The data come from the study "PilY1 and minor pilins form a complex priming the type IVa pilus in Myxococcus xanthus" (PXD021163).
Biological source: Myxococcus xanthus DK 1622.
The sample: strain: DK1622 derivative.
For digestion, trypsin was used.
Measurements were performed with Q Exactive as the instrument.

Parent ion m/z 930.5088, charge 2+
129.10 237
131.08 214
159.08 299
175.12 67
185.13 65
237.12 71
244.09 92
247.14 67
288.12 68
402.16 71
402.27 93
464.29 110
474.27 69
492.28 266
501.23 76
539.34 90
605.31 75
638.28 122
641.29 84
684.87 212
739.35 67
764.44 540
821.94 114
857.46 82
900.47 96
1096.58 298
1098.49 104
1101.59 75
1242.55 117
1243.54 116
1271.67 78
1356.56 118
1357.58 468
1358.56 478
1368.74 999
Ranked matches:
1. KVTYPGLEAHPQHALAK - confident
Calculated mass: 1859.0054 Da
Precursor error: -1.2 ppm
Source protein: Cys/Met metabolism PLP-dependent enzyme (MXAN_2035, Q1DAQ9)
Position in protein: 271-287
Taxon: Myxococcus xanthus
Observed mass: 1859.003 Da
Marked peaks: 402.27 is y4; 539.34 is y5; 764.44 is y7; 1101.59 is y10; 1368.74 is y13; 684.87 is y13²⁺; 492.28 is b4; 1096.58 is b10; 821.94 is b15²⁺; 857.46 is b16²⁺; 129.10 is y1-H2O; 474.27 is b4-H2O; 464.29 is a4; 185.13 is int AL; 605.31 is int PGLEAH